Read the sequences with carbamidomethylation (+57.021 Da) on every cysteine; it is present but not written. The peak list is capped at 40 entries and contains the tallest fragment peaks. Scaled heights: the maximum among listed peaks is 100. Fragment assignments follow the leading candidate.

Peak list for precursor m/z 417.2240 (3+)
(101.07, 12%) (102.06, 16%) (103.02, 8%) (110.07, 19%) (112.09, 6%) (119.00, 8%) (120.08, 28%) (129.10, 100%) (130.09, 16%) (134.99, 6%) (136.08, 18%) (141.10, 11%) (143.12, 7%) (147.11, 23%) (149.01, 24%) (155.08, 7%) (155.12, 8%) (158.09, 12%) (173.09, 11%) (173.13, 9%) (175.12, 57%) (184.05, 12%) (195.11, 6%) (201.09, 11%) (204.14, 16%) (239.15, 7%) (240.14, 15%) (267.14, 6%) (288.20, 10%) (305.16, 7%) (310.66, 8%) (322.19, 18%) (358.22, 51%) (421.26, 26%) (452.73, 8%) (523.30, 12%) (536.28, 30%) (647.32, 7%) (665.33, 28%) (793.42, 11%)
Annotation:
175.12: y(1)
536.28: y(4)
665.33: y(5)
120.08: imm(F)
421.26: y(3)
322.19: y(2)
102.06: imm(E)
101.07: imm(Q)
158.09: y(1)-17
793.42: y(6)
452.73: y(7)-17^2
305.16: y(2)-17
647.32: y(5)-18
112.09: imm(R-17)
Match: KAEQKEDVFR (prob. 99%)
Molecular formula: C54H88N16O18
Precursor mass error: +3.1 ppm
Matched intensity: 38%
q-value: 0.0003
Organism: Kuenenia stuttgartiensis
Precursor neutral mass: 1248.650 Da
Order not shown by the fragments: K1-Q4

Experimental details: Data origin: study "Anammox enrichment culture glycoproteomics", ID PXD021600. Organisms in this study: Candidatus Kuenenia stuttgartensis and Candidatus Brocadia sapporoensis. Conditions of this sample: material: enrichment culture biomass. Proteins were cut into peptides with trypsin. The instrument in this experiment was Q Exactive; ions were fragmented by HCD.